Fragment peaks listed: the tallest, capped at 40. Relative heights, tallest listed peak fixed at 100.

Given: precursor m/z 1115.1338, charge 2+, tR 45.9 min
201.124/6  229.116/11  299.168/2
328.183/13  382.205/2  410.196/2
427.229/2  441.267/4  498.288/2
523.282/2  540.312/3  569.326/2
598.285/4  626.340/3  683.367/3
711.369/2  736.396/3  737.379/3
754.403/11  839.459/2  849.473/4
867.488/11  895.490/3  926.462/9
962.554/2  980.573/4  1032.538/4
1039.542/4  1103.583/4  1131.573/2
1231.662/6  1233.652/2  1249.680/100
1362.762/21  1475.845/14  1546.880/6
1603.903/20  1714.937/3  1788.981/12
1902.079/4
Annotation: y5 = 598.285, y6 +L = 711.369, y8 +SQ = 926.462, y9 +L = 1039.542, y11 +PL = 1249.680, y12 +I = 1362.762, y13 +L = 1475.845, y14 +A = 1546.880, y15 +G = 1603.903, y17 +GQ = 1788.981, y18 +L = 1902.079, b2 +DL = 229.116, b3 +V = 328.183, b4 +L = 441.267, b5 +G = 498.288, b6 +Q = 626.340, b7 +G = 683.367, b8 +A = 754.403, b9 +L = 867.488, b10 +I = 980.573, y11-H2O = 1231.662, y16-NH3 = 1714.937, b8-H2O = 736.396, b8-NH3 = 737.379, b9-H2O = 849.473, b10-H2O = 962.554, a2 = 201.124, int(LGQ) = 299.168
Sequence: DLVLGQGALIPLLSQLNEHAK - 0.99
Precursor error: +0.1 ppm | Intensity explained: 90% | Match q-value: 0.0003 | Measured neutral mass: 2228.253 Da | Order taken from the database: D1-L2, P11-L12, S14-Q15, N17-K21

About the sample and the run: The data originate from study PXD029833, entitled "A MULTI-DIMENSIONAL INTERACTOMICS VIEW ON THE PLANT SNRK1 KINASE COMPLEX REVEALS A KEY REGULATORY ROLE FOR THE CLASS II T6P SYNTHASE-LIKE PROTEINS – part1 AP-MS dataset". Origin (species): Arabidopsis thaliana. Proteolysis was carried out with trypsin.